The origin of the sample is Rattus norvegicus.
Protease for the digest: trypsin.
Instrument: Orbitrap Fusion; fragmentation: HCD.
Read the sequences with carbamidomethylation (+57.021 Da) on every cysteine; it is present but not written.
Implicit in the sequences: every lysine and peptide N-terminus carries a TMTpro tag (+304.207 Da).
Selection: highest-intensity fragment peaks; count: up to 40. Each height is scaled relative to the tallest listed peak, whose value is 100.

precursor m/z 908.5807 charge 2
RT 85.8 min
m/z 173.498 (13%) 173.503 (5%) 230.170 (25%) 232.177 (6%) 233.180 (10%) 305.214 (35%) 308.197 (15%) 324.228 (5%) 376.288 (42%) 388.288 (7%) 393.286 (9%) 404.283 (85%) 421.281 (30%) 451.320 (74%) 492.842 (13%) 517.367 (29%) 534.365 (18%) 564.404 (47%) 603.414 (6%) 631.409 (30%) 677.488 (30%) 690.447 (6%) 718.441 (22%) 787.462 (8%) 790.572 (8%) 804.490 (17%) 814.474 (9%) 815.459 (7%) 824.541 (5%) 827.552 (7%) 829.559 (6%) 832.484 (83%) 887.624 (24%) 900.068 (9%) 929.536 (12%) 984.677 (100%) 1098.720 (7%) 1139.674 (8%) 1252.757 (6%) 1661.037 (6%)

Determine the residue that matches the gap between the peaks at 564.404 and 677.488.
Difference 113.084, in line with leucine or isoleucine (L/I) (residue mass 113.084).

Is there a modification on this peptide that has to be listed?
None to report.

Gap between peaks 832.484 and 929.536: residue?
A difference of 97.052 is observed; it matches proline (P), residue mass 97.053.

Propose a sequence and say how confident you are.
1. VLNSNPPLIIK (99%)

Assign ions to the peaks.
984.677 (y6), 404.283 (b1), 832.484 (b5), 451.320 (y1), 564.404 (y2), 376.288 (a1), 305.214 (whole tag), 421.281 (PPLI internal), 631.409 (b3), 677.488 (y3), 517.367 (b2), 887.624 (y5), 718.441 (b4), 534.365 (PPLII internal), 804.490 (a5), 308.197 (PPL internal), 492.842 (y6²⁺), 929.536 (b6), 900.068 (prec-NH3²⁺), 814.474 (b5-H2O), 1139.674 (b8), 790.572 (y4), 815.459 (b5-NH3), 1098.720 (y7), 690.447 (a4), 1252.757 (b9), 603.414 (a3), 324.228 (PLI internal)